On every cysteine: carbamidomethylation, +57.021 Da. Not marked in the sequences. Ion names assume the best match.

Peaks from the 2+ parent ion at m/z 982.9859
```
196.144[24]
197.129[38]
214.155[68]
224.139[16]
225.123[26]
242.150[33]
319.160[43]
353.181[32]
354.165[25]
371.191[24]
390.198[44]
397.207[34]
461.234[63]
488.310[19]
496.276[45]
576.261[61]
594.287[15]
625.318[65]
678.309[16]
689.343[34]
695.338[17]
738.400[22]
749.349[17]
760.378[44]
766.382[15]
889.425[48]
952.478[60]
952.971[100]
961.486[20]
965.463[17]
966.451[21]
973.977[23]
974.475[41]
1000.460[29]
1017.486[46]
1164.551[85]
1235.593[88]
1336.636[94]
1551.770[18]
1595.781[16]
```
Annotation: 1336.636: y13; 1235.593: y12; 1164.551: y11; 214.155: a2; 461.234: y5; 576.261: y6; 889.425: y9; 1017.486: y10; 760.378: y8; 390.198: y4; 319.160: y3; 974.475: precursor-NH3++; 689.343: y7; 242.150: b2; 353.181: b3-H2O; 1000.460: y10-NH3; 225.123: b2-NH3; 354.165: b3-NH3; 371.191: b3; 973.977: precursor-H2O++; 224.139: b2-H2O; 594.287: b10-H2O++
ID: QIESK[Carbamyl]TAFQEALDAAGDK 99%
Calculated mass: 1963.9487 Da; From protein: Thioredoxin (TXN, P10599); Organism: Homo sapiens; Stretches of unproven order: Q1-I2, S4-K5, G16-K18

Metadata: The biological source of the sample is Homo sapiens. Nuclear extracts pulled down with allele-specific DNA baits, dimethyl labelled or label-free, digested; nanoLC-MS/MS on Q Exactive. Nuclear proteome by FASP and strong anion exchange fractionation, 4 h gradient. Recorded for this sample: strain: LoVo. Protease for the digest: trypsin. Acquired with HCD fragmentation.